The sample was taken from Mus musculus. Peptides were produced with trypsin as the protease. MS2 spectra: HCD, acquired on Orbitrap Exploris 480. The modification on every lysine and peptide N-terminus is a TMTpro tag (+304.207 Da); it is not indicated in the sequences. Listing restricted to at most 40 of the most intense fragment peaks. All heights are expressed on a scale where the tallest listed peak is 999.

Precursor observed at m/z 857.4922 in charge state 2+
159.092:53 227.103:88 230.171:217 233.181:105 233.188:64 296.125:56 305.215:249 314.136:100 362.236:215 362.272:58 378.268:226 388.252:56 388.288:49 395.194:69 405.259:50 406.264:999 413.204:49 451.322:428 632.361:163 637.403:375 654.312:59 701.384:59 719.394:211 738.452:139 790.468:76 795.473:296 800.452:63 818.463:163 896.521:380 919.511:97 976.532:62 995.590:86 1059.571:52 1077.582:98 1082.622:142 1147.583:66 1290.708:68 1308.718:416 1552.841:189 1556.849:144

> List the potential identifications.
TPESVTGTWK (prob. 0.99)

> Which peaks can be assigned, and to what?
y1 +K = 451.322, y2 +W = 637.403, y3 +T = 738.452, y4 +G = 795.473, y5 +T = 896.521, y6 +V = 995.590, y7 +S = 1082.622, y9 +PE = 1308.718, b1 +T = 406.264, b3 +PE = 632.361, b4 +S = 719.394, b5 +V = 818.463, b6 +T = 919.511, b7 +G = 976.532, b8 +T = 1077.582, y9-H2O = 1290.708, b4-H2O = 701.384, b5-H2O = 800.452, b8-H2O = 1059.571, a1 = 378.268, a5 = 790.468, internal PE = 227.103, internal PES-H2O = 296.125, internal PES = 314.136, internal PESV = 413.204, imm W = 159.092, intact tag = 305.215

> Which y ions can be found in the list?
y1, y2, y3, y4, y5, y6, y7 and y9.